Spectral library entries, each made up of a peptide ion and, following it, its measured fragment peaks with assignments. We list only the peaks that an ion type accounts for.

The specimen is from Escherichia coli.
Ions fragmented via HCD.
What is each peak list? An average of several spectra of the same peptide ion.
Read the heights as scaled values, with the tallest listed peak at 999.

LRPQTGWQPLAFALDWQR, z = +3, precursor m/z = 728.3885
159.09;464 immonium W
175.12;187 y(1)
183.15;433 PL-CO internal
211.14;299 PL internal
253.17;244 b(2)-NH3
270.19;211 b(2)
282.18;216 PLA internal
303.18;61 y(2)
315.15;63 WQ internal
420.23;141 b(7)(2+)
484.26;271 b(8)(2+)
489.26;494 y(3)
495.30;74 b(4)
532.79;201 b(9)(2+)
596.35;86 b(5)
604.28;301 y(4)
653.37;374 b(6)
717.37;467 y(5)
788.41;529 y(6)
811.46;143 a(7)
839.45;391 b(7)
935.47;779 y(7)
939.52;270 a(8)
967.51;999 b(8)
1006.51;886 y(8)
1119.60;157 y(9)
1216.65;792 y(10)
1248.69;111 b(11)
Confidence in the match: 0.99

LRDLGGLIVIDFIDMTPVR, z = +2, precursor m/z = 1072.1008
175.12;336 y(1)
197.13;123 PV internal
253.17;125 b(2)-NH3
270.19;97 b(2)
354.22;199 y(3)-NH3
371.24;98 y(3)
385.22;184 b(3)
455.27;110 y(4)-NH3
603.33;999 y(5)
708.41;95 b(7)-NH3
978.51;673 y(8)
1063.10;138 precursor-H2O(2+)
1063.60;203 precursor-NH3(2+)
1093.53;118 y(9)
1165.70;683 b(11)
1206.62;127 y(10)
1305.69;157 y(11)
1418.77;121 y(12)
1531.85;161 y(13)
1540.88;680 b(14)
1758.99;109 y(16)
1772.97;98 b(16)
1874.03;112 y(17)
Confidence in the match: 0.99

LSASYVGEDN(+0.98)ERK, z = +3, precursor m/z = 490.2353
129.10;317 y(1)-H2O
130.09;123 y(1)-NH3
136.08;999 immonium Y
147.11;250 y(1)
173.13;463 a(2)
183.11;181 b(2)-H2O
201.12;285 b(2)
223.11;240 SY-CO internal
246.11;112 SAS internal
251.10;205 SY internal
304.13;249 ASY-H2O internal
322.14;116 ASY internal
424.69;150 y(7)(2+)
432.26;535 y(3)
474.22;238 y(8)(2+)
547.28;365 y(4)
555.76;162 y(9)(2+)
599.27;258 y(10)(2+)
634.79;219 y(11)(2+)
662.31;197 y(5)
678.31;262 y(12)(2+)
791.35;116 y(6)
848.37;973 y(7)
947.44;358 y(8)
Confidence in the match: 0.99

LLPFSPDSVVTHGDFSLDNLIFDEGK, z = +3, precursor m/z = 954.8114
199.18;467 a(2)
204.13;207 y(2)
213.09;53 PD internal
217.13;999 PF-CO internal
227.18;162 b(2)
235.11;114 FS internal
245.13;643 PF internal
315.17;191 y(3)-H2O
333.18;247 y(3)
399.19;58 PDSV internal
448.20;221 y(4)
498.26;50 PDSVV internal
595.27;480 y(5)
708.36;224 y(6)
821.44;65 y(7)
853.90;51 y(15)(2+)
879.42;66 y(24)(3+)
904.43;45 y(16)(2+)
935.48;178 y(8)
1047.01;88 y(19)(2+)
1050.51;136 y(9)
1144.54;49 y(21)-NH3(2+)
1153.05;277 y(21)(2+)
1163.59;63 y(10)
1187.56;44 y(22)-H2O(2+)
1196.57;276 y(22)(2+)
1250.63;102 y(11)
1270.11;91 y(23)(2+)
1318.63;92 y(24)(2+)
1397.69;97 y(12)
1512.72;45 y(13)
1569.74;199 y(14)
1706.80;97 y(15)
1807.85;107 y(16)
1906.92;44 y(17)
Confidence in the match: 0.99